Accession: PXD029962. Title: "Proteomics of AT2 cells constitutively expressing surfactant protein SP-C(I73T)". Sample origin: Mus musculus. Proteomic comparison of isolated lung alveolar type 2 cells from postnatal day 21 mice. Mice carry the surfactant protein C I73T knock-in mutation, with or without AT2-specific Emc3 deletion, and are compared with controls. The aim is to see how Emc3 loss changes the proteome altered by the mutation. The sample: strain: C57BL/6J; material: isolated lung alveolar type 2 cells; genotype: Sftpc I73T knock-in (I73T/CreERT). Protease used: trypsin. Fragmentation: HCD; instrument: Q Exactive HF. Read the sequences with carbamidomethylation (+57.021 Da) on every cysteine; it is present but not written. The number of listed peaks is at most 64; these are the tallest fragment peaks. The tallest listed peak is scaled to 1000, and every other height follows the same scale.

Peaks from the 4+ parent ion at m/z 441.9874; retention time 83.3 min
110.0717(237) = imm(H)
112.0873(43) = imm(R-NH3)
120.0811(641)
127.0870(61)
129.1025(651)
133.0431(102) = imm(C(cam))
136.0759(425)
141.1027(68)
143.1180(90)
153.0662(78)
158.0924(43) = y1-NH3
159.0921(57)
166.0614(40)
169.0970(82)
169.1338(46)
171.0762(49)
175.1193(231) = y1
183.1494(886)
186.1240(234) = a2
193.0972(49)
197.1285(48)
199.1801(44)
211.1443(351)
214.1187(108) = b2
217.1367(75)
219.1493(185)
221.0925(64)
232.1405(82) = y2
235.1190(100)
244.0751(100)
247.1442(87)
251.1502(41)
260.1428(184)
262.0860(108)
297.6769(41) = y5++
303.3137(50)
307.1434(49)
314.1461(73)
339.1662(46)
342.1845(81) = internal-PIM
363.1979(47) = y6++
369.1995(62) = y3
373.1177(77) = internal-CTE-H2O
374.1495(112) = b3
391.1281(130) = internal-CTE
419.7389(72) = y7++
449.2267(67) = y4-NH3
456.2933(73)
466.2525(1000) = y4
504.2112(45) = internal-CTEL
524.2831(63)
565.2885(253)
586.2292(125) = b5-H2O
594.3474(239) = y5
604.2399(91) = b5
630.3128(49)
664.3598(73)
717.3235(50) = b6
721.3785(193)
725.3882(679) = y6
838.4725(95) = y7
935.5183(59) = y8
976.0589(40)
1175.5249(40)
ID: NVCTELLPIMKPHGR
Chance of being right: 99%
Chemical formula: C76H129N23O21S2
Mass error: +1.7 ppm
Matched intensity: 43%
Bonds covered: 12 of 14
Protein's organism: Mus musculus
Precursor neutral mass: 1763.920 Da
Residues whose order the peaks leave open: N1-V2, T4-E5